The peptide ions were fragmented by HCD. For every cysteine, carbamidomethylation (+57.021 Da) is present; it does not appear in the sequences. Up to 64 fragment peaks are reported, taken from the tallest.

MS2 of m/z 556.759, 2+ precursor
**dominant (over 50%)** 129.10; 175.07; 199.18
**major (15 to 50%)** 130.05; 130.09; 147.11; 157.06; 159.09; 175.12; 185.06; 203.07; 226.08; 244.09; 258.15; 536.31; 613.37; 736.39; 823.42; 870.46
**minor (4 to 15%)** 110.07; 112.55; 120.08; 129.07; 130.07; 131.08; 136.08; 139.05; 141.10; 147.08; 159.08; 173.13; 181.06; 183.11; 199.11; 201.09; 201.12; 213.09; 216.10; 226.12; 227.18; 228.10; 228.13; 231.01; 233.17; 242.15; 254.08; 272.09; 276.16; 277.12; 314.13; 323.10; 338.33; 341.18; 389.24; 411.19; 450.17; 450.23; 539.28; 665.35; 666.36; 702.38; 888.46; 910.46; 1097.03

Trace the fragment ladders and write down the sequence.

The uncharged mass of the precursor at m/z 556.759 (2+) is 1111.503 Da.

Take water plus a proton (19.018) as the start and read the y series from the C-terminus:
y1 147.11: +128.09 = K
y2 276.16: +129.05 = E
y3 389.24: +113.08 = L/I
y4 536.31: +147.07 = F
y5 665.35: +129.04 = E
y6 736.39: +71.04 = A
y7 823.42: +87.03 = S
y8 910.46: +87.04 = S
Between the last y ion and the whole peptide (MH+): 202.05 = maybe D + S; order not shown

From these steps alone: [202.05]SSAEFLEK. Each L may be isoleucine.

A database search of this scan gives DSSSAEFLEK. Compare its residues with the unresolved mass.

Gap 202.05 -> DS (202.059)
Peptide mass: 1111.503 Da (calculated).

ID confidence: almost certain
Assigned peaks: y1 (147.11); y2 (276.16); y3 (389.24); y4 (536.31); y5 (665.35); y6 (736.39); y7 (823.42); y8 (910.46); b2 (203.07); y1-H2O (129.10); y1-NH3 (130.09); y2-H2O (258.15); b2-H2O (185.06); b3-H2O (272.09); a2 (175.07); imm F (120.08)